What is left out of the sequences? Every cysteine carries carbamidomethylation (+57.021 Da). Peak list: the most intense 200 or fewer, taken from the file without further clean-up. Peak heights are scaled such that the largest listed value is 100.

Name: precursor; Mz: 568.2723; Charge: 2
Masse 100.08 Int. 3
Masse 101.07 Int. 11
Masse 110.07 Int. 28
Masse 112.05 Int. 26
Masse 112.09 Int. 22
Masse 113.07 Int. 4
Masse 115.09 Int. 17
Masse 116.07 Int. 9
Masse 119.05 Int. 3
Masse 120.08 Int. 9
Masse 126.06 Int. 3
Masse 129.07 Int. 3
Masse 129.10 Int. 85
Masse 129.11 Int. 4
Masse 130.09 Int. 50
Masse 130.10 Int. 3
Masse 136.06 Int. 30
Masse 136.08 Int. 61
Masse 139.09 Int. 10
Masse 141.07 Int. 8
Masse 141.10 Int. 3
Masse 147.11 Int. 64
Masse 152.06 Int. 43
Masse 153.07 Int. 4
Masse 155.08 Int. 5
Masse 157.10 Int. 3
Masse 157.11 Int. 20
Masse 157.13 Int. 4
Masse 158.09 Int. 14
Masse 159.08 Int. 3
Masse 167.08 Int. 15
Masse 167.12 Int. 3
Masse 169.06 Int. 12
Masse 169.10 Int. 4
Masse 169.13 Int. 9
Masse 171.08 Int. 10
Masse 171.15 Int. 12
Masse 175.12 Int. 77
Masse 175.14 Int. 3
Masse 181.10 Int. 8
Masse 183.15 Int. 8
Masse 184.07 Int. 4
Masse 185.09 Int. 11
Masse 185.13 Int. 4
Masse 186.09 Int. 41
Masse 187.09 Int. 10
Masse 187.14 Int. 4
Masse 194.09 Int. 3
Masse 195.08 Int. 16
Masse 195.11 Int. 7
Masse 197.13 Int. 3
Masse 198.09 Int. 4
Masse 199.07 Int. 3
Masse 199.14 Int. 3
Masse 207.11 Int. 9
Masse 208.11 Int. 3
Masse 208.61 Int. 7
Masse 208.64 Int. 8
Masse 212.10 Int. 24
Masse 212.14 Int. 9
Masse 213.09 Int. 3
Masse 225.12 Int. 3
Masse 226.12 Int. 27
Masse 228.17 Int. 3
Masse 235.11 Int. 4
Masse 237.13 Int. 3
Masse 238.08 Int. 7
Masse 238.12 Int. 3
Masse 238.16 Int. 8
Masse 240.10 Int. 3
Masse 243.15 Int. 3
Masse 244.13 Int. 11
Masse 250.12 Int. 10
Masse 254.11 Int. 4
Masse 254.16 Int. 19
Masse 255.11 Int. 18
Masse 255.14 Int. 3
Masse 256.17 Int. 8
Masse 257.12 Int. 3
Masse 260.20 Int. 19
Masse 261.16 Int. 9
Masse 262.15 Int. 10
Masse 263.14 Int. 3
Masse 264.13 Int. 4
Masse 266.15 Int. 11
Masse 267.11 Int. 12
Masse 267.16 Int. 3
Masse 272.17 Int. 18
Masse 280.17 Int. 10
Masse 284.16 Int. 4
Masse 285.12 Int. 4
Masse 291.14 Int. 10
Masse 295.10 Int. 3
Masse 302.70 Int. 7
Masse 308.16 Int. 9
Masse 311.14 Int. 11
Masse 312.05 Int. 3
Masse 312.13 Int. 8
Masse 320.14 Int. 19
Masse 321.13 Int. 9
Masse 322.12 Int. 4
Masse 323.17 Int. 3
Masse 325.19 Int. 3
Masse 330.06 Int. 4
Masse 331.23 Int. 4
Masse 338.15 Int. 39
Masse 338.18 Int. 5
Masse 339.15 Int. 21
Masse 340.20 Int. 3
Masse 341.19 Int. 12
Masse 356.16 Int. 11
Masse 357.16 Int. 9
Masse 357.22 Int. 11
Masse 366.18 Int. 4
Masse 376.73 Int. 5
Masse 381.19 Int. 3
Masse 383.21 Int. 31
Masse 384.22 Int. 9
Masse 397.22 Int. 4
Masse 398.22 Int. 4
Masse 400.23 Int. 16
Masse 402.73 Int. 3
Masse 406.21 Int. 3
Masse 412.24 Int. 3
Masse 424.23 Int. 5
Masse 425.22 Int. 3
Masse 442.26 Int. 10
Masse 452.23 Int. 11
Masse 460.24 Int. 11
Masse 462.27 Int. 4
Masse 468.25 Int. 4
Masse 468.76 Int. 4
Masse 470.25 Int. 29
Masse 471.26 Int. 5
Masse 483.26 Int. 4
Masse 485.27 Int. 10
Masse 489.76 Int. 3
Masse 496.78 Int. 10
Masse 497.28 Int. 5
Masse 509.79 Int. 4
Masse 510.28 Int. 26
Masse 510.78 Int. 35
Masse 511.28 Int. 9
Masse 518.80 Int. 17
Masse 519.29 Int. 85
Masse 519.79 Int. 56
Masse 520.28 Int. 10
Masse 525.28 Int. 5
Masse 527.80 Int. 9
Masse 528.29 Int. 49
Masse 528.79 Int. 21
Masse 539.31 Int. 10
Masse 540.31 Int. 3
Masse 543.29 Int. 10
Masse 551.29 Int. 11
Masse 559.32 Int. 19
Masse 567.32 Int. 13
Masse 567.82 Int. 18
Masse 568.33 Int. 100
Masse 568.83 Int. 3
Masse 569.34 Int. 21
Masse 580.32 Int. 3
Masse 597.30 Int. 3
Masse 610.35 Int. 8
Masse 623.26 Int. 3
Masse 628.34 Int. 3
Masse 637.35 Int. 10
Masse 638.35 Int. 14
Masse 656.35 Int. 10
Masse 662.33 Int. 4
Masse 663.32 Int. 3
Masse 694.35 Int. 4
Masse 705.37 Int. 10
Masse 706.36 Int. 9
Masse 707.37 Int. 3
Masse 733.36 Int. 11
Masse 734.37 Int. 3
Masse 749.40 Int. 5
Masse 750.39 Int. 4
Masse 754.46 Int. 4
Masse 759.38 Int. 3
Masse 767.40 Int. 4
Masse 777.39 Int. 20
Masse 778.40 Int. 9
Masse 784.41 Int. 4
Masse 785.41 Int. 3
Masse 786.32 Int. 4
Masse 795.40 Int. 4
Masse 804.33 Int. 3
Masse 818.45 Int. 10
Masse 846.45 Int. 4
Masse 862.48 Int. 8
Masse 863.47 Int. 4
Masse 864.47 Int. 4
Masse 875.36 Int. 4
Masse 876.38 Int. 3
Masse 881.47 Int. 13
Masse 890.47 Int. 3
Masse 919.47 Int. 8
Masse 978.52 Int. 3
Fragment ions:
- y1, 175.12
- y3, 400.23
- b2, 254.16
- y1-18, 157.11
- y1-17, 158.09
- y5-17, 551.29
- y6-98, 637.35
- y7-98, 784.41
- y8-98, 881.47
- b2-17, 237.13
- b3-18, 383.21
- b4-98, 470.25
- b5-98^2+, 284.16
- b6-98, 638.35
- a1, 129.11
- precursor-98^2+, 519.29
- imm(Q), 101.07
- imm(R-17), 112.09
- imm(F), 120.08
- b4-98 isotope, 471.26
- precursor-98^2+ isotope, 519.79
- precursor-98^2+ 2nd isotope, 520.28
- y7-98 isotope, 785.41
Proposed peptides:
1. RPFS[+79.9663]PAPQR [0.99]
PTMs: phosphorylation on S4
Precursor mass error: -3.1 ppm
Share of listed intensity explained: 20%
Bond coverage: 3 of 8
Order not shown by the fragments: R1-P2, F3-A6, P7-Q8

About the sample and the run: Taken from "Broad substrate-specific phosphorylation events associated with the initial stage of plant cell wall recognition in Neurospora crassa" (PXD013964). Taxonomy: Neurospora crassa. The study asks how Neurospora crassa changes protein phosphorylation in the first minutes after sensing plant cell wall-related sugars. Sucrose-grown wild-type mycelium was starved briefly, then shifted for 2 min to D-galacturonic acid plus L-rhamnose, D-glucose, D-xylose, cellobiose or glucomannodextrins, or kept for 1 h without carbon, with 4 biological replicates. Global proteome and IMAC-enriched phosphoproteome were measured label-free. MS instrument: Q Exactive.